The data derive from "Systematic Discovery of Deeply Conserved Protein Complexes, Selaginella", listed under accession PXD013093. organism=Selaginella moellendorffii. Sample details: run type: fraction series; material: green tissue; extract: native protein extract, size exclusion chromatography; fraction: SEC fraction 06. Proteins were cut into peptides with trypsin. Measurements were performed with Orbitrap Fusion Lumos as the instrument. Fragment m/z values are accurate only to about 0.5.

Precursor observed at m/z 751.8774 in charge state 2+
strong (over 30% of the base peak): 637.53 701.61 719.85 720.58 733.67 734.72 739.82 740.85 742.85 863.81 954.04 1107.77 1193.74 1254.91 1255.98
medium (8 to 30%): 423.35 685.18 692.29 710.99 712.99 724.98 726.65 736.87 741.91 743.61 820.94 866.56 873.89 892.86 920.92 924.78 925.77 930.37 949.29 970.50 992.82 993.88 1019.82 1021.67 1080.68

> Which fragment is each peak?
423.35 is y3 | 637.53 is y5 | 701.61 is y11++ | 742.85 is precursor-H2O++ | 863.81 is y7 | 866.56 is b7 | 992.82 is y8 | 1080.68 is b9 | 1107.77 is y9 | 1193.74 is b10 | 1254.91 is y10 | 1255.98 is y10 13C

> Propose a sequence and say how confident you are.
{"TM[Oxidation]M[Oxidation]DELITLIYK": 0.99}

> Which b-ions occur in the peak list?
b7, b9 and b10.